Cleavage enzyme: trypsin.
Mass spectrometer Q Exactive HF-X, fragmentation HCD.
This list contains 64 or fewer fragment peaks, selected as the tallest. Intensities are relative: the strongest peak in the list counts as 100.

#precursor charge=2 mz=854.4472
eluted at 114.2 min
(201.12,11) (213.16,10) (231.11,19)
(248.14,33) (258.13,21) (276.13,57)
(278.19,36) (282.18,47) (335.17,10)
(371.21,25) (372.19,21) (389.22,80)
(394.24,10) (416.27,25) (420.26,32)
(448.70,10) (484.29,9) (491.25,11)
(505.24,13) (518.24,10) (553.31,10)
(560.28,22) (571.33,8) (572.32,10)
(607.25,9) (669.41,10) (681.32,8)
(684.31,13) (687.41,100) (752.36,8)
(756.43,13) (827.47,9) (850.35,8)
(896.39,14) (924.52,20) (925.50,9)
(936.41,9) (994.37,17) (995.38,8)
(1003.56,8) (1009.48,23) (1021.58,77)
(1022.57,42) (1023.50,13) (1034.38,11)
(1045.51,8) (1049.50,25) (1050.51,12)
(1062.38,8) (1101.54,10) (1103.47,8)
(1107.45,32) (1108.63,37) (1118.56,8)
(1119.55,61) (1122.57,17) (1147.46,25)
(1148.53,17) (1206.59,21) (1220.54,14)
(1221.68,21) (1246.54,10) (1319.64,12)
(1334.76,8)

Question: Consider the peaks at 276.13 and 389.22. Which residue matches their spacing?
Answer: They sit 113.09 apart, and that matches leucine or isoleucine (L/I) (residue mass 113.08).

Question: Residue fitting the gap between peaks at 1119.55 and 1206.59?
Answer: gap=87.04; residue=serine (S); residue mass=87.03

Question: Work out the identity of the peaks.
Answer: 394.24 [y3 +GWK(+4.03)], 687.41 [y6 +PPV], 1119.55 [y10], 560.28 [y10++], 1206.59 [y11 +S], 276.13 [b2 +QF], 389.22 [b3 +L], 756.43 [y7-H3PO4], 827.47 [y8-H3PO4], 924.52 [y9-H3PO4], 1021.58 [y10-H3PO4], 1101.54 [y10-H2O], 1221.68 [y12-H3PO4], 258.13 [b2-H2O], 371.21 [b3-H2O], 372.19 [b3-NH3], 484.29 [b4-H2O], 571.33 [b5-H2O], 248.14 [a2], 201.12 [IS internal]

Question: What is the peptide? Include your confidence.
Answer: QFLISPPAS(+79.97)PPVGWK(+4.03)
Reliability: very high